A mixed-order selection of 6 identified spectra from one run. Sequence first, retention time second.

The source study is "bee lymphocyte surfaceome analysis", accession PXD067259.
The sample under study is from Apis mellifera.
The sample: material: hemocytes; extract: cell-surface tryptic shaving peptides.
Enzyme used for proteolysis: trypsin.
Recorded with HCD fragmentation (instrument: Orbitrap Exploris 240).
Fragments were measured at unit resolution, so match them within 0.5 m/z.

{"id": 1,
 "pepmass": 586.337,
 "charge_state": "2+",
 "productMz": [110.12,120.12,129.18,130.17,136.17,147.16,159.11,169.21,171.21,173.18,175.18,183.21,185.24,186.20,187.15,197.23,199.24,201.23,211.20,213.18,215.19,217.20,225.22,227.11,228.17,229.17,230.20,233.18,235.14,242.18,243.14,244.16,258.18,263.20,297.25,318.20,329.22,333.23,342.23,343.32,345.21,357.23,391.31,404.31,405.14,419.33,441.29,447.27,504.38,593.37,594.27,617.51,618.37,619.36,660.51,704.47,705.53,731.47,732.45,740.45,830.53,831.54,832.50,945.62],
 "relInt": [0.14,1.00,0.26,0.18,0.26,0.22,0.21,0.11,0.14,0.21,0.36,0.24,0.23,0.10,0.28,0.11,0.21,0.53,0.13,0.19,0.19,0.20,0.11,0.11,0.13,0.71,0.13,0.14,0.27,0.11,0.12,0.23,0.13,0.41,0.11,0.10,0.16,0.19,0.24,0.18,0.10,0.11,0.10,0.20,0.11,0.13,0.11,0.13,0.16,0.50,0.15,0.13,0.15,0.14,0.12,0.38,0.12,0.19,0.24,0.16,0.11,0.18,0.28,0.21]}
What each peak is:
ion	m/z
y1 +R	175.18
y4 +TAG	404.31
y6 +VD	618.37
y7 +L	731.47
y8 +V	830.53
b2 +ID	229.17
b3 +I	342.23
b4 +V	441.29
y2-NH3	215.19
b2-H2O	211.20
a2	201.23
Match: IDIVLVDTAGR
ID confidence: 99%
Close rivals: none
RT: 33.9 min

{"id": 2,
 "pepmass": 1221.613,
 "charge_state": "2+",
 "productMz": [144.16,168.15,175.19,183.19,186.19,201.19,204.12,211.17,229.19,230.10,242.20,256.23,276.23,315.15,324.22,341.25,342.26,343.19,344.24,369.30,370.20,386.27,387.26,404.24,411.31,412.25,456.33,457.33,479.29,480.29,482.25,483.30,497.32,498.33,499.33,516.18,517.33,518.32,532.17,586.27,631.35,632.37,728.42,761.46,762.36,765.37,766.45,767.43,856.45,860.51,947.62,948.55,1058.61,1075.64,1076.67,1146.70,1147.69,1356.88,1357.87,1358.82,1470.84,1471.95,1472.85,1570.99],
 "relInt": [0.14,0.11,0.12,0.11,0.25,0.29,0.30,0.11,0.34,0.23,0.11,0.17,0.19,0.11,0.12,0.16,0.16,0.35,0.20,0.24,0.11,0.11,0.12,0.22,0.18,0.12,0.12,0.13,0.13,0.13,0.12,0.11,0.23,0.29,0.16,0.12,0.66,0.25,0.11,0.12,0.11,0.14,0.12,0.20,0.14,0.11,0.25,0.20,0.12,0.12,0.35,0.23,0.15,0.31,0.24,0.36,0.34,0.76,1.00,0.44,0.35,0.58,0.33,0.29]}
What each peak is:
ion	m/z
y1 +R	175.19
y2 +T	276.23
y3 +Q	404.24
y4 +L	517.33
y5 +D	632.37
y6 +E	761.46
y7 +V	860.51
y8 +S	947.62
y9 +Q	1075.64
y10 +A	1146.70
y12 +PL	1356.88
y13 +N	1470.84
b2 +EV	229.19
b3 +L	342.26
y3-H2O	386.27
y3-NH3	387.26
b2-H2O	211.17
b3-H2O	324.22
b4-H2O	411.31
b5-H2O	498.33
b8-NH3	856.45
a2	201.19
a10 or y9-NH3	1058.61
y4 M+1	518.32
y8 M+1	948.55
y9 M+1	1076.67
Match: EVLSSNNEVNPLAQSVEDLQTR
ID confidence: 99%
Close rivals: none
RT: 43.4 min

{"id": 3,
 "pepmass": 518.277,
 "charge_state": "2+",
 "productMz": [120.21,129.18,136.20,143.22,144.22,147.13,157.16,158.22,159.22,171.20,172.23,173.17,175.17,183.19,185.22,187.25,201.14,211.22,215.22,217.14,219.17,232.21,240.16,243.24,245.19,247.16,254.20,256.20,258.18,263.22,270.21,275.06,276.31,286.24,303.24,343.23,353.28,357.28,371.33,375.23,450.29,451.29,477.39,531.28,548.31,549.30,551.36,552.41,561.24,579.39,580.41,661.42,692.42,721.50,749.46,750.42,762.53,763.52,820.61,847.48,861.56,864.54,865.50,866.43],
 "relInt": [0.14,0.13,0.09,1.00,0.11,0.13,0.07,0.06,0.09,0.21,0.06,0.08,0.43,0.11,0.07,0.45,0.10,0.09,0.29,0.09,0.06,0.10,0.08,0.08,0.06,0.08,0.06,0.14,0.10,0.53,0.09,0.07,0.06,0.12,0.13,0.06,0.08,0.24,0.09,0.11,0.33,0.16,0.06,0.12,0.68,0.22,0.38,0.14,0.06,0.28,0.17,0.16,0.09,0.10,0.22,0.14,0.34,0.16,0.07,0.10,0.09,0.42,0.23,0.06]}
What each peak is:
ion	m/z
y1 +R	175.17
y3 +FE	451.29
y4 +P	548.31
y5 +I	661.42
y6 +T	762.53
y7 +V	861.56
b4	375.23
y2-H2O	286.24
y4-NH3	531.28
b3-H2O	256.20
b4-H2O	357.28
a2	147.13
imm F	120.21
y4 M+1	549.30
y6 M+1	763.52
Match: SSVTIPFER
ID confidence: 99%
Close rivals: none
RT: 26.1 min

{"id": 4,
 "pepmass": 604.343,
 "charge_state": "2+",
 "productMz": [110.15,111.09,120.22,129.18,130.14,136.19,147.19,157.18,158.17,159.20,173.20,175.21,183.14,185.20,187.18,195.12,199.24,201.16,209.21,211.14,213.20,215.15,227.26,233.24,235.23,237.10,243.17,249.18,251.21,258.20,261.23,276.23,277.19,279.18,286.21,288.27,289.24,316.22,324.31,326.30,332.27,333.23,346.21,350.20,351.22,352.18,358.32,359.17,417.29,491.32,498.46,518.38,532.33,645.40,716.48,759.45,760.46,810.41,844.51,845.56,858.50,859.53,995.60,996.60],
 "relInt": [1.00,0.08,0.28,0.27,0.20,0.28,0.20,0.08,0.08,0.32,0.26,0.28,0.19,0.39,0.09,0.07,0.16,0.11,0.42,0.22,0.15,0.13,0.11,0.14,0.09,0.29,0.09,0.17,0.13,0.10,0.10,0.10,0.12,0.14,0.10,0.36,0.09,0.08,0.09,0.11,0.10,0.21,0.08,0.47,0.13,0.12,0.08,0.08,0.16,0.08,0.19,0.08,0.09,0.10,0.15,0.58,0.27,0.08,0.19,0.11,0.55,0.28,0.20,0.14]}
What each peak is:
ion	m/z
y1 +R	175.21
y2 +I	288.27
y3 +E	417.29
y4 +D	532.33
y5 +L	645.40
y6 +N	759.45
y7 +V	858.50
y8 +H	995.60
y8^2	498.46
b2 +VI	213.20
b3 +H	350.20
y1-H2O	157.18
b2-H2O	195.12
b3-H2O	332.27
a2	185.20
imm H	110.15
b3 M+1	351.22
y6 M+1	760.46
y7 M+1	859.53
y8 M+1	996.60
Match: VIHVNLDEIR
ID confidence: 99%
Close rivals: none
RT: 28.1 min

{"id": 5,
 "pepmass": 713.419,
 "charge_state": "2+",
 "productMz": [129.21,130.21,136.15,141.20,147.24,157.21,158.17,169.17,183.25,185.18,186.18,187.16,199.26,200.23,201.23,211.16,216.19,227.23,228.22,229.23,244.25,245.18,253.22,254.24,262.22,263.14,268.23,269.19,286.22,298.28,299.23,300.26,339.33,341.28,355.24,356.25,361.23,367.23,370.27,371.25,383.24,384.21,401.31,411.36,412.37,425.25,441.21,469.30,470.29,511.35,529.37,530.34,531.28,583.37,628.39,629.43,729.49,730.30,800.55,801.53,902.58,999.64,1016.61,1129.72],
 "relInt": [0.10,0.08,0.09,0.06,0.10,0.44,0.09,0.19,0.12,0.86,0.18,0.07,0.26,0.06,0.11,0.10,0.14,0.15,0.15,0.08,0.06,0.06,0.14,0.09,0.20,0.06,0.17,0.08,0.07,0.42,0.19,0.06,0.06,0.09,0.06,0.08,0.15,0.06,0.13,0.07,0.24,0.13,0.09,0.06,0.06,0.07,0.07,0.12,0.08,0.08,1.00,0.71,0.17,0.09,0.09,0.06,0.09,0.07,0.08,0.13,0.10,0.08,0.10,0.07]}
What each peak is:
ion	m/z
y1 +K	147.24
y2 +D	262.22
y3 +V	361.23
y5 +PA	529.37
y6 +V	628.39
y7 +T	729.49
y8 +A	800.55
b2 +AL	185.18
b3 +I	298.28
b4 +L	411.36
y1-H2O	129.21
y2-H2O	244.25
y2-NH3	245.18
y5-H2O	511.35
y7-H2O^2	356.25
a2	157.21
Match: ALILNTATVPAVDK
ID confidence: 99%
Close rivals: none
RT: 33.9 min

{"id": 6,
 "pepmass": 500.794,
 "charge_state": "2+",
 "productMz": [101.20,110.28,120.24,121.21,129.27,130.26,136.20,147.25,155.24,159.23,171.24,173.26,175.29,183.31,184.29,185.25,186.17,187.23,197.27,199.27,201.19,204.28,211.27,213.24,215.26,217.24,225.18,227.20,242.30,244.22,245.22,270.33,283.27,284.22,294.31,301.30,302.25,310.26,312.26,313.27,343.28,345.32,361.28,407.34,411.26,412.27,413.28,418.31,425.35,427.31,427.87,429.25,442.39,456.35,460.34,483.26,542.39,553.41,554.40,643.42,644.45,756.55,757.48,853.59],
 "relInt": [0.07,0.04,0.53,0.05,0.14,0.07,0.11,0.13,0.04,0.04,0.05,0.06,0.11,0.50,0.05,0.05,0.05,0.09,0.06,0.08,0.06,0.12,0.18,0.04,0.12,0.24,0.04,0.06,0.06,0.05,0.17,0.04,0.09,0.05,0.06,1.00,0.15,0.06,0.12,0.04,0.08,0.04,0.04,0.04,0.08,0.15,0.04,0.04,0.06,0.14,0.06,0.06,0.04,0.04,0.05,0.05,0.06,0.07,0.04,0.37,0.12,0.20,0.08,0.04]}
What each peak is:
ion	m/z
y1 +K	147.25
y2 +G	204.28
y3 +P	301.30
y4 +Q	429.25
y4^2	215.26
y5 +L	542.39
y6 +T	643.42
y7 +I	756.55
y8 +P	853.59
y8^2	427.31
b2 +FP	245.22
y1-H2O	129.27
y2-NH3	187.23
y3-H2O	283.27
y4-NH3	412.27
b2-H2O	227.20
a2	217.24
y4-NH3 M+1	413.28
y6 M+1	644.45
y7 M+1	757.48
Match: FPITLQPGK
ID confidence: 99%
Close rivals: none
RT: 28.7 min